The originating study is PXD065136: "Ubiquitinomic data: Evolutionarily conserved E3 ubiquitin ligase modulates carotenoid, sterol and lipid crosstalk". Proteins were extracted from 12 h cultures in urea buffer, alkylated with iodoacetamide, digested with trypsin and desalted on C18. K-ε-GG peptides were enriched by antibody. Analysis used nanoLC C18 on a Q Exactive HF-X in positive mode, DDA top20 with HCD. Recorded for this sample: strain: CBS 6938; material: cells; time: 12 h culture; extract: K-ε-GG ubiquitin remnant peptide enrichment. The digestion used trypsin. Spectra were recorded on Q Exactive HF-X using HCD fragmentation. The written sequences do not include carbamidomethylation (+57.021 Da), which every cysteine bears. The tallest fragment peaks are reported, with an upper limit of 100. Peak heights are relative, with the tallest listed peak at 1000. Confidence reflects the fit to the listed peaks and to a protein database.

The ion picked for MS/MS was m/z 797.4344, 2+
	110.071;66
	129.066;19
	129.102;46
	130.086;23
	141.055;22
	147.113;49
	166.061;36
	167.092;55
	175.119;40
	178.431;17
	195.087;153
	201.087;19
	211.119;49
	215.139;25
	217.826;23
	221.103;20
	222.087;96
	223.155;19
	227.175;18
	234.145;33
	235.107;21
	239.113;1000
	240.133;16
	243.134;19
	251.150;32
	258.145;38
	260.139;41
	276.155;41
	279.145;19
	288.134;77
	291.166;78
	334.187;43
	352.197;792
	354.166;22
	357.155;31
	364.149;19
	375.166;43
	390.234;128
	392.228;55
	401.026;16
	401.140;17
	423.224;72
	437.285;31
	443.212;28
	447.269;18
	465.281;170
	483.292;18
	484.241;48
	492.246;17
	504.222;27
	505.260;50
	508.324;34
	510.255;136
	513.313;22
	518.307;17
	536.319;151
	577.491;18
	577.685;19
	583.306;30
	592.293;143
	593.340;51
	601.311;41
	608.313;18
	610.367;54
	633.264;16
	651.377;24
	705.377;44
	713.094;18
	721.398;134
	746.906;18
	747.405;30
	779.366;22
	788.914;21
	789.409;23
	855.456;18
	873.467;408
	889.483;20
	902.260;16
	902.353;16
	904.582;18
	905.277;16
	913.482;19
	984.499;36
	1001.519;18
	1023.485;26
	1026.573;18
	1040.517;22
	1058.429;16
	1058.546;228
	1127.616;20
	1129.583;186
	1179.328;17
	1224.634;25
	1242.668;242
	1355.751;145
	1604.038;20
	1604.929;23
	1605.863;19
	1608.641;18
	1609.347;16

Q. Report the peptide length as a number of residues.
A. The peptide is 16 residues long.

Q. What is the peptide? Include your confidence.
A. THILAGQPAISDVGSK
Confidence: 99%

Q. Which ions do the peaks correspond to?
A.
* 239.113 = b2
* 352.197 = b3
* 873.467 = y9
* 1242.668 = y13
* 1058.546 = y11
* 1129.583 = y12
* 465.281 = b4
* 536.319 = b5
* 1355.751 = y14
* 592.293 = y6
* 721.398 = b7
* 390.234 = y4
* 291.166 = y3
* 110.071 = imm H
* 593.340 = b6
* 505.260 = y5
* 147.113 = y1
* 211.119 = a2
* 484.241 = int PAISD
* 129.102 = y1-H2O
* 705.377 = y7
* 334.187 = b3-H2O
* 984.499 = y10-NH3
* 508.324 = a5
* 234.145 = y2
* 251.150 = int HI
* 437.285 = a4
* 747.405 = y15++ isotope
* 583.306 = int PAISDV
* 789.409 = parent-NH3++ isotope
* 130.086 = y1-NH3
* 788.914 = parent-NH3++
* 221.103 = b2-H2O
* 889.483 = b9
* 223.155 = int HI-CO
* 129.066 = int AG
* 746.906 = y15++
* 855.456 = y9-H2O
* 1001.519 = y10
* 227.175 = int IL
* 447.269 = b4-H2O
* 518.307 = b5-H2O

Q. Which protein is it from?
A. Large ribosomal subunit protein mL46 (A0A0F7SV87), residues 215 to 230.

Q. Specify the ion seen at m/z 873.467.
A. The peak at m/z 873.467 comes from y9, that is, the last 9 residues (PAISDVGSK), charge 1+.